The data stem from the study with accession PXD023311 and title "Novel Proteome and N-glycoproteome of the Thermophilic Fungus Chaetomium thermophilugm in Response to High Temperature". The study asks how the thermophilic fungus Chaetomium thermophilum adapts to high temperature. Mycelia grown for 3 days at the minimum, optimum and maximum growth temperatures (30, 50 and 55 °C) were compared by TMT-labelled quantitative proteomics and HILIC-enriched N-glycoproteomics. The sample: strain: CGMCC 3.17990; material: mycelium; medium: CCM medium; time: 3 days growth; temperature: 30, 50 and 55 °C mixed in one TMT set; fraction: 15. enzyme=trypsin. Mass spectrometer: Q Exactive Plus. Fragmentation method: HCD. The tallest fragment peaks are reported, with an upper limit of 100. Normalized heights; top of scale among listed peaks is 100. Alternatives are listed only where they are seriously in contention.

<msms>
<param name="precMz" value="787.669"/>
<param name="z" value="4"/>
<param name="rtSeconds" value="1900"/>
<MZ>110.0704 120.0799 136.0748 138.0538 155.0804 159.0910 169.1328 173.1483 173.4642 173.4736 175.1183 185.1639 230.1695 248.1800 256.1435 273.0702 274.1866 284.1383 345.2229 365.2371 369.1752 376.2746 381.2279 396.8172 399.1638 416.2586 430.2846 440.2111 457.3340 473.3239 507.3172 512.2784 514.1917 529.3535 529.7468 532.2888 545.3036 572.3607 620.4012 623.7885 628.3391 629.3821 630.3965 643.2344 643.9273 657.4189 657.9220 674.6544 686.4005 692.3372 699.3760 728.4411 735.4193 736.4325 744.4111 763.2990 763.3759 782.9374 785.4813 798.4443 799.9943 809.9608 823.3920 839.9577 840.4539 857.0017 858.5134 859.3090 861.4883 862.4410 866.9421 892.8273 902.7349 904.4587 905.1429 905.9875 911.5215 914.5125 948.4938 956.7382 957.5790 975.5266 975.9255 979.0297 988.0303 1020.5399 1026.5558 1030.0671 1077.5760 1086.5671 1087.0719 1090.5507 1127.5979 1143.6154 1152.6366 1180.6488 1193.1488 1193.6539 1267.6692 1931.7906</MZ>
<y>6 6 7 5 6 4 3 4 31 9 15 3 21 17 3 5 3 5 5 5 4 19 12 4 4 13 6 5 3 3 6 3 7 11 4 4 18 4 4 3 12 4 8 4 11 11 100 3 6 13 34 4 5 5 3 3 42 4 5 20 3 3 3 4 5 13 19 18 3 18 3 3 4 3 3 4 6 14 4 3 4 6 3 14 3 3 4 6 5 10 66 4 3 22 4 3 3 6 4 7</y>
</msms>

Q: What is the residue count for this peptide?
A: The peptide is 24 residues long.

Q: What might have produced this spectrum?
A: [+229.1629]-SLVTLDVK[+229.1629]PWDDETDLVAM[+15.9949]EAAVR
Reliability: 99%
Alternatives: none found

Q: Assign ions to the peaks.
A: 159.0910 imm(W); 175.1183 y1+; 230.1695 intact tag; 256.1435 internal PW-CO; 274.1866 y2+; 284.1383 internal PW; 345.2229 y3+; 399.1638 internal PWD; 416.2586 y4+; 430.2846 b2+; 457.3340 internal VK[+229.1629]; 514.1917 internal PWDD; 529.3535 b3+; 545.3036 y5+; 572.3607 internal DVK[+229.1629]; 628.3391 y6-CH4SO+; 630.3965 b4+; 643.2344 internal PWDDE; 657.9220 b8++; 692.3372 y6+; 699.3760 y7-CH4SO+; 763.3759 y7+; 798.4443 y8-CH4SO+; 857.0017 b11++; 858.5134 b6+; 862.4410 y8+; 914.5125 b12++; 957.5790 b7+; 975.5266 y9+; 979.0297 b13++; 1026.5558 y10-CH4SO+; 1087.0719 b15++; 1090.5507 y10+; 1127.5979 y11-CH4SO+; 1143.6154 b16++; 1193.1488 b17++; 1193.6539 b17++ isotope

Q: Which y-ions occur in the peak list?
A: y1, y2, y3, y4, y5, y6, y7, y8, y9 and y10.